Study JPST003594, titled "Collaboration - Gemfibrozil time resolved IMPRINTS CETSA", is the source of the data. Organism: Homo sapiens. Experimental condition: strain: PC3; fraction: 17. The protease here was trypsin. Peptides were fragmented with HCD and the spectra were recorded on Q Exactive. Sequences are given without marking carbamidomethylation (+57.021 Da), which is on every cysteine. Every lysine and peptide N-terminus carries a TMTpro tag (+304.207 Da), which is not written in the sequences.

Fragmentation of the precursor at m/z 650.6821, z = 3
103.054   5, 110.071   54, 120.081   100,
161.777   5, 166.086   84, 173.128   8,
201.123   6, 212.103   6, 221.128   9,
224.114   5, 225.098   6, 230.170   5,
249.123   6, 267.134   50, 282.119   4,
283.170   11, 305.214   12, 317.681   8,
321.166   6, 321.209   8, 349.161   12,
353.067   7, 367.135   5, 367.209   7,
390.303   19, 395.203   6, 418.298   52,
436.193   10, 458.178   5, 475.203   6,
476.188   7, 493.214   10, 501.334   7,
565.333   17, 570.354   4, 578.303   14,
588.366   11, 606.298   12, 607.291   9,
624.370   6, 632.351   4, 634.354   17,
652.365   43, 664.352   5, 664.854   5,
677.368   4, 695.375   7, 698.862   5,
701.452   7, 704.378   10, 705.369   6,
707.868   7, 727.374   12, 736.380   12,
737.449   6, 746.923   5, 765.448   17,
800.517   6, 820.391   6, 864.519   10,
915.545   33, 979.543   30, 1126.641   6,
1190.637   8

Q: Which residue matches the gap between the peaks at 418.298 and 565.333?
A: The gap comes to 147.035. The residue that fits is methionine (M) with oxidation, residue mass 147.035.

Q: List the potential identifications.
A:
1. IM[Oxidation]SLVDPNHSGLVTF 99%

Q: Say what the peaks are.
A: {"110.071": "imm(H)", "120.081": "imm(F)", "166.086": "y1", "173.128": "internal-SL-CO", "201.123": "internal-SL", "212.103": "internal-PN", "225.098": "internal-HS", "249.123": "y2-H2O", "267.134": "y2", "282.119": "internal-HSG", "305.214": "tag ion", "349.161": "internal-PNH", "390.303": "a1", "395.203": "internal-HSGL", "418.298": "b1", "436.193": "internal-PNHS", "493.214": "internal-PNHSG", "501.334": "b2-CH4SO", "565.333": "b2", "588.366": "b3-CH4SO", "606.298": "internal-PNHSGL", "624.370": "a3", "634.354": "b3-H2O", "652.365": "b3", "664.352": "b9^2", "664.854": "b9^2 isotope", "698.862": "b10-H2O^2", "701.452": "b4-CH4SO", "707.868": "b10^2", "727.374": "b11-H2O^2", "736.380": "b11^2", "737.449": "a4", "765.448": "b4", "800.517": "b5-CH4SO", "864.519": "b5", "915.545": "b6-CH4SO", "979.543": "b6", "1126.641": "b8-CH4SO", "1190.637": "b8"}

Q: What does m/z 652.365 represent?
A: m/z 652.365 is due to b3, that is, the first 3 residues (IMS), charge 1+.

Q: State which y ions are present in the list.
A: y1 and y2.

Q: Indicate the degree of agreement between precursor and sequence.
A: That is an error of -0.4 ppm, since the calculated m/z is 650.6824.